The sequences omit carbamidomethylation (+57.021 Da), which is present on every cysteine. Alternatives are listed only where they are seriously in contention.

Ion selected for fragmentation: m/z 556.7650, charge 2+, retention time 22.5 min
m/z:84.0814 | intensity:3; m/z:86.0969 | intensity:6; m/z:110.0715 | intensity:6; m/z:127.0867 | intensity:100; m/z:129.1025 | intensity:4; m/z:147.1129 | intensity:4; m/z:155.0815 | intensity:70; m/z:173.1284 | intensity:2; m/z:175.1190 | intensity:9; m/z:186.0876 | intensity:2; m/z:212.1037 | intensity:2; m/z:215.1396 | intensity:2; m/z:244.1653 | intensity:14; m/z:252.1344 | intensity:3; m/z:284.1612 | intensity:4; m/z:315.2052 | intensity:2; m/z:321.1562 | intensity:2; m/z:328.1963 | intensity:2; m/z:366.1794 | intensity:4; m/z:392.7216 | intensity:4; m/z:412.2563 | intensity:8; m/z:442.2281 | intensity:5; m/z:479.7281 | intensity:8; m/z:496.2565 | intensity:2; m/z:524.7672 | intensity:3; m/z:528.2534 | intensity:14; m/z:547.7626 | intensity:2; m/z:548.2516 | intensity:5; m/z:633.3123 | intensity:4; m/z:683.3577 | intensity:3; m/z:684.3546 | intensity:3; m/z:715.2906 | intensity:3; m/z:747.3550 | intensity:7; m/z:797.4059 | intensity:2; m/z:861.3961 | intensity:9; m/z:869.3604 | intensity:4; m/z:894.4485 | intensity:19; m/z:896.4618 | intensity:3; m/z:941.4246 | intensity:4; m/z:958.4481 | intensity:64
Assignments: 84.0814 [imm. K-NH3], 127.0867 [a2], 129.1025 [y1-H2O], 147.1129 [y1], 155.0815 [b2], 212.1037 [internal PN], 244.1653 [y2], 252.1344 [b3], 315.2052 [y3], 366.1794 [b4], 412.2563 [y4], 479.7281 [y9++], 496.2565 [y10-CH4SO++], 524.7672 [p-CH4SO++], 528.2534 [y10++], 547.7626 [p-H2O++], 548.2516 [p-NH3++], 683.3577 [y7-CH4SO], 747.3550 [y7], 861.3961 [y8], 869.3604 [b9], 894.4485 [y9-CH4SO], 941.4246 [y9-NH3], 958.4481 [y9]
Candidate sequences:
1) GPPNGM[Oxidation]MPAPK, low
2) GPPNGMM[Oxidation]PAPK, low
Source protein: E3 SUMO-protein ligase CBX4 (CBX4, O00257)
Protein positions: 228-238
Protein's organism: Homo sapiens
Neutral mass: 1111.515 Da

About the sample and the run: Sample: Homo sapiens. Sample details: strain: U2OS; treatment: hydroxyurea; time: 2 h; extract: His10-SUMO-2 conjugate purification (denaturing). The protein sample was treated with trypsin for digestion. For these spectra the fragmentation method was HCD.